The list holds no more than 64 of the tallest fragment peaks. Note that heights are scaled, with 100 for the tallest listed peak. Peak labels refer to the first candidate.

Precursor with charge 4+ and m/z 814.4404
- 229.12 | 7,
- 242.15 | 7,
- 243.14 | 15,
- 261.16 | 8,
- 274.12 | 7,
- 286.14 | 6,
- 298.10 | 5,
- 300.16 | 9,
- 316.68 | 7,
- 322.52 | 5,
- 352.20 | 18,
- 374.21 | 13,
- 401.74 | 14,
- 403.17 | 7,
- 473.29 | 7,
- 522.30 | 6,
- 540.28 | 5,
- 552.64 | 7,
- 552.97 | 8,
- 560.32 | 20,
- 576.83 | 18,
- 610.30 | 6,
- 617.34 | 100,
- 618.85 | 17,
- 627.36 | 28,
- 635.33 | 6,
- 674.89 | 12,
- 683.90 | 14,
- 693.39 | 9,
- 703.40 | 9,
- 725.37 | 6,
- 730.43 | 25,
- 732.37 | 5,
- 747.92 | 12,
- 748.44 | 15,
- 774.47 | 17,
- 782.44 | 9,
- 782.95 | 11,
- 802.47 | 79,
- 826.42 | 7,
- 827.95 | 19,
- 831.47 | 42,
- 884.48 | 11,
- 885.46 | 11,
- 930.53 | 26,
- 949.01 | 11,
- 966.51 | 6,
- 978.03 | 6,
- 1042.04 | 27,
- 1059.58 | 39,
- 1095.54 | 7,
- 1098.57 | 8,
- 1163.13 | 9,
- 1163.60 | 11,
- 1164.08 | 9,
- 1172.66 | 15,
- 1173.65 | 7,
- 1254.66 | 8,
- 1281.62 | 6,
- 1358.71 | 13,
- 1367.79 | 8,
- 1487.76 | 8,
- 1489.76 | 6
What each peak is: 374.21 [y(3)] | 473.29 [y(4)] | 560.32 [y(5)] | 617.34 [y(6)] | 730.43 [y(7)] | 831.47 [y(8)] | 930.53 [y(9)] | 1059.58 [y(10)] | 1172.66 [y(11)] | 1358.71 [y(13)] | 1487.76 [y(14)] | 316.68 [b(5)^2] | 703.40 [b(6)] | 352.20 [b(6)^2] | 802.47 [b(7)] | 401.74 [b(7)^2] | 576.83 [b(11)^2] | 627.36 [b(12)^2] | 683.90 [b(13)^2] | 747.92 [b(14)^2] | 827.95 [b(15)^2] | 884.48 [b(16)^2] | 949.01 [b(17)^2] | 1042.04 [b(19)^2] | 1098.57 [b(20)^2] | 618.85 [b(12)-17^2] | 674.89 [b(13)-18^2] | 1254.66 [b(23)-17^2] | 774.47 [a(7)] | 229.12 [internal-EV] | 242.15 [internal-IQ] | 243.14 [internal-LE] | 274.12 [internal-C[Carbamidomethyl]L] | 300.16 [internal-LEG] | 403.17 [internal-C[Carbamidomethyl]LE]
Candidate: RLPQHAVPGPVTIQC[Carbamidomethyl]LEGEIEVTLGSVAQR
Estimated probability: 0.99
Not ruled out: -
Modifications: carbamidomethylation on C15; Molecular formula: C141H236N42O44S; Cleavages seen: 19 of 29; Protein: Cupin type-2 domain-containing protein (Rmet_5777, Q1LB40); Location: 47-76; Protein's organism: Cupriavidus metallidurans; Observed mass: 3253.732 Da; Residues the ladder does not order: R1-H5, P8-V11, G18-E19, A28-R30

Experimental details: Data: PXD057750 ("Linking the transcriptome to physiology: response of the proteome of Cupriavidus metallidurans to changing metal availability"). Taxonomy: Cupriavidus metallidurans CH34. Ultrasonication, ultracentrifugation into soluble and membrane fractions, SP3 digestion with trypsin/Lys-C, C18 cleanup; 180 min nanoLC gradient, Orbitrap Exploris 480 with FAIMS, label-free. The protease used was trypsin. Precursors were fragmented using HCD; instrument: Orbitrap Exploris 480.